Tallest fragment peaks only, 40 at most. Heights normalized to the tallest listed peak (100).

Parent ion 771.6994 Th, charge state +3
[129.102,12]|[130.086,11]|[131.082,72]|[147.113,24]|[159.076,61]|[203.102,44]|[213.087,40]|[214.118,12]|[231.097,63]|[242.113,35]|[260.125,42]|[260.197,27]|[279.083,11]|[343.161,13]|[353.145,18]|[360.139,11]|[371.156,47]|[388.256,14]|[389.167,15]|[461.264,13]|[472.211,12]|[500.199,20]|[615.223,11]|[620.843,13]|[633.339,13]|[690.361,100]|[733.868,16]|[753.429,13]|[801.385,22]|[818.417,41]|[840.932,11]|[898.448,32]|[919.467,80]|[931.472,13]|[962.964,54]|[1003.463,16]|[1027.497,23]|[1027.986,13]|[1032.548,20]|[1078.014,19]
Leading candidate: SATEEDTIRMM[Oxidation]ITQGNMQLK 55%; else SATEEDTIRM[Oxidation]MITQGNMQLK 45%
Protein match: LYR motif-containing protein 2 (LYRM2, Q9NU23) | Residues: 58-77 | Neutral mass: 2312.076 Da
Interpreted peaks (best match):
[129.102,12] = y1-H2O+|[130.086,11] = y1-NH3+|[131.082,72] = a2+|[147.113,24] = y1+|[159.076,61] = b2+|[203.102,44] = TE-CO internal|[213.087,40] = TE-H2O internal|[214.118,12] = n/a|[231.097,63] = TE internal|[242.113,35] = b3-H2O+|[260.125,42] = b3+|[260.197,27] = y2+|[279.083,11] = MM[Oxidation] internal|[343.161,13] = n/a|[353.145,18] = n/a|[360.139,11] = TEE internal|[371.156,47] = b4-H2O+|[388.256,14] = y3+|[389.167,15] = b4+|[461.264,13] = n/a|[472.211,12] = n/a|[500.199,20] = b5-H2O+|[615.223,11] = b6-H2O+|[620.843,13] = n/a|[633.339,13] = y5+|[690.361,100] = y6+|[733.868,16] = y12++|[753.429,13] = n/a|[801.385,22] = y7-NH3+|[818.417,41] = y7+|[840.932,11] = y14++|[898.448,32] = y15++|[919.467,80] = y8+|[931.472,13] = n/a|[962.964,54] = y16++|[1003.463,16] = b9+|[1027.497,23] = y17++|[1027.986,13] = n/a|[1032.548,20] = y9+|[1078.014,19] = y18++

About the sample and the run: This one is from Homo sapiens. Enzymatic digestion was performed using trypsin. Frag. method: HCD.